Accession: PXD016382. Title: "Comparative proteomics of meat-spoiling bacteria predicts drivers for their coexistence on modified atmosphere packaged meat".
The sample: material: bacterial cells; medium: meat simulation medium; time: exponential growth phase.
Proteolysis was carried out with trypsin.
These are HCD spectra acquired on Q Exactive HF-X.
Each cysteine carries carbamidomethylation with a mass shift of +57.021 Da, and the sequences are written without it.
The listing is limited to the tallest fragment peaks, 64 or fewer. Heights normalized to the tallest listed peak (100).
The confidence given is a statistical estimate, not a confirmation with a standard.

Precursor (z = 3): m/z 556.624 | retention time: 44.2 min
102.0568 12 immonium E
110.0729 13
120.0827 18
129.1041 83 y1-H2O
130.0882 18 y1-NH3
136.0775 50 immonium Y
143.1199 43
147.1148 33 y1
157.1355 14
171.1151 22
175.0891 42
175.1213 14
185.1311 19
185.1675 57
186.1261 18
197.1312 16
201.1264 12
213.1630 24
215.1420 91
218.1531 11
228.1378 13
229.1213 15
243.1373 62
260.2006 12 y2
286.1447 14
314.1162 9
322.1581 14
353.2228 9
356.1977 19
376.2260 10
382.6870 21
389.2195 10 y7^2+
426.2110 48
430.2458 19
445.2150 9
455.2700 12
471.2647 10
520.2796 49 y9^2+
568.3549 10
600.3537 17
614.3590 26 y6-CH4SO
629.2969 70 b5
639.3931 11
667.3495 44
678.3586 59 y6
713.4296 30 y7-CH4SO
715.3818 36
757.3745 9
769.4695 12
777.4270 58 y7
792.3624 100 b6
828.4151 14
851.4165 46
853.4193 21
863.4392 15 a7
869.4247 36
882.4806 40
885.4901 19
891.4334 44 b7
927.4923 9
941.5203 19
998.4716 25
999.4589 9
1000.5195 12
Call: LREDDYVVGM[+15.9949]DVLK - 0.90
Modified residues: oxidation on M10 | Formula: C72H118N18O25S | Theoretical neutral mass: 1666.8236 Da | Intensity explained: 38% | Bonds covered: 6 of 13 | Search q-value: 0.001 | Protein: DNA gyrase subunit A (gyrA, A0A2R8A4Q2) | Residues: 694-707 | Taxon: Carnobacterium divergens | Precursor neutral mass: 1666.850 Da | Order taken from the database: L1-D5, G9-V12
Looks chimeric with: LDGIDGLGPTR/2 at m/z 557.31, with y1 (175.1213), b2 (229.1213), b3 (286.1447), y4 (430.2458), y6 (600.3537), y7 (715.3818), y9 (885.4901), y10 (1000.5195)